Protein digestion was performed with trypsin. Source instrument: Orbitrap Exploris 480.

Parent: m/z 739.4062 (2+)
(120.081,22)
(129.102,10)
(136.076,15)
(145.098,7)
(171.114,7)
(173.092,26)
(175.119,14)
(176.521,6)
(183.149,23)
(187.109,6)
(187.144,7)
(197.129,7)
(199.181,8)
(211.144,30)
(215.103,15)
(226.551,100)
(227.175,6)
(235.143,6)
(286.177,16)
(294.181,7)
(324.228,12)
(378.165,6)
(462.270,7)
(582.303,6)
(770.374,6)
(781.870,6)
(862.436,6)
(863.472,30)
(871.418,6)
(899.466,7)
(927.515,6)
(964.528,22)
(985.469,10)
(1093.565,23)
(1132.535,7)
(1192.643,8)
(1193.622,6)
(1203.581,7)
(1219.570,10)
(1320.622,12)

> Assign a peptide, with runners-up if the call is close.
TALVETPLAPYFR, probability 0.99

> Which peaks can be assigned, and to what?
| m/z | ion |
|---|---|
| 175.119 | y1 |
| 582.303 | y4 |
| 863.472 | y7 |
| 964.528 | y8 |
| 1093.565 | y9 |
| 1192.643 | y10 |
| 173.092 | b2 |
| 286.177 | b3 |
| 145.098 | a2 |
| 120.081 | Imm-F |
| 136.076 | Imm-Y |
Probably mixed in: VDVPLILM(+15.99)TSFNTHEDTLR, 3+, precursor 739.71. Ions: b2 215.103, y8 985.469, y9 1132.535, y10 1219.570, y11 1320.622